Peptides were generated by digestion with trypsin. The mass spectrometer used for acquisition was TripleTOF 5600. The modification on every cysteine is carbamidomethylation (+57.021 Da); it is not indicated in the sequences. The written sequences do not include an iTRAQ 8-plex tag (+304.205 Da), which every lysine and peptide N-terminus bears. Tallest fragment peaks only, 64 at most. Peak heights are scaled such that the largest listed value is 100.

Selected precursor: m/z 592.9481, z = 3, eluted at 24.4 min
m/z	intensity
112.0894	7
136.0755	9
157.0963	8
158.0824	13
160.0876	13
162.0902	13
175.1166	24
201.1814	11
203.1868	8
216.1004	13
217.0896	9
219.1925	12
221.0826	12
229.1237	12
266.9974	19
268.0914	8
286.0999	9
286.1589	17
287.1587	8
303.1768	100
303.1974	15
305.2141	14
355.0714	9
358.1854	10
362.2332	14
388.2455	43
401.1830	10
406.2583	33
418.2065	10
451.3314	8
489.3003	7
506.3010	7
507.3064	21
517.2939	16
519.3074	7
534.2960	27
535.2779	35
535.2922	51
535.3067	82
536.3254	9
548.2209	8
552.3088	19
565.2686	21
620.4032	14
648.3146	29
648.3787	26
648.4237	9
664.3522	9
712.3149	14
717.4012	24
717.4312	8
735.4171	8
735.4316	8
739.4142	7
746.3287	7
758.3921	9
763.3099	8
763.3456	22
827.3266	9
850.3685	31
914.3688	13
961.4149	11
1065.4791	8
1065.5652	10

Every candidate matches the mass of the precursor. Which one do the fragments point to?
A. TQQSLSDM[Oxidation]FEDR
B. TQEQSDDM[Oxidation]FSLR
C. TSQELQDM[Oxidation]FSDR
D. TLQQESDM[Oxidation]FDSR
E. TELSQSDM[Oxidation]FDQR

Option: E; peptide: TELSQSDM[Oxidation]FDQR. b and y ions matched in the spectrum: 2 for A, 2 for B, 3 for C, 2 for D and 11 for E.

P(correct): 99%
Peak annotations: 175.1166 (y1), 303.1768 (y2), 305.2141 (whole tag), 401.1830 (y3-17), 406.2583 (b1), 418.2065 (y3), 507.3064 (a2), 517.2939 (b2-18), 535.3067 (b2), 565.2686 (y4), 620.4032 (a3), 648.3787 (b3), 712.3149 (y5), 717.4012 (b4-18), 735.4171 (b4), 827.3266 (y6), 850.3685 (y7-64), 914.3688 (y7)